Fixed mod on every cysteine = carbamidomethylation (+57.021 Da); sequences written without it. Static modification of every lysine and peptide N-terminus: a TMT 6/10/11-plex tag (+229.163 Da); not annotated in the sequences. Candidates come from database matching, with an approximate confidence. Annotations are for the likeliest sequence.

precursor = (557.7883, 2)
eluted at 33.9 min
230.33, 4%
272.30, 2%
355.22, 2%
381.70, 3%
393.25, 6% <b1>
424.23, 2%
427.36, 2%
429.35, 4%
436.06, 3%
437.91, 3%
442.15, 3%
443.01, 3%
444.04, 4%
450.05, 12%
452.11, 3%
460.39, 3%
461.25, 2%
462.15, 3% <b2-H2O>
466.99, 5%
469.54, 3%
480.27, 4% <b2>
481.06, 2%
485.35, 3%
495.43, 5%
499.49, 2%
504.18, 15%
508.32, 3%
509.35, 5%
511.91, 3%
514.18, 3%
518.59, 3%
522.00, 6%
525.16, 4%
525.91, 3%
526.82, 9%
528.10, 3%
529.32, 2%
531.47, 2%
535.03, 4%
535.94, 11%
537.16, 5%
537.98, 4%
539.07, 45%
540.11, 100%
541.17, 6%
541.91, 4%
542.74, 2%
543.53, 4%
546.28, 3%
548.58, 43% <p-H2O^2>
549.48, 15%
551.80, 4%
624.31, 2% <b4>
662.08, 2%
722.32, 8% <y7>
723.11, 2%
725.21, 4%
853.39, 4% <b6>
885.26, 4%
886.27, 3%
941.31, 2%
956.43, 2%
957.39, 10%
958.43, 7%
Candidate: YSSGTQSR - fairly confident
Modified residues: only the fixed ones
Molecular formula: C43[13C]4H76N13[15N]O17
Monoisotopic mass: 1113.5617 Da
Source protein: Adhesion G protein-coupled receptor L2 (Adgrl2, Q8JZZ7)
Residues: 1156-1163
Organism: Mus musculus

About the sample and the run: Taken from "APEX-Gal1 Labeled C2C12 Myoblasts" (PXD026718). Sample organism: Mus musculus. Experimental condition: strain: C2C12; material: myoblast cells; treatment: APEX-galectin-1 proximity labeling; extract: streptavidin enrichment of biotinylated proteins. Protease used: trypsin. Mass spectrometer Orbitrap Fusion, fragmentation CID. Low-resolution MS/MS; allow 0.5 m/z on fragment masses.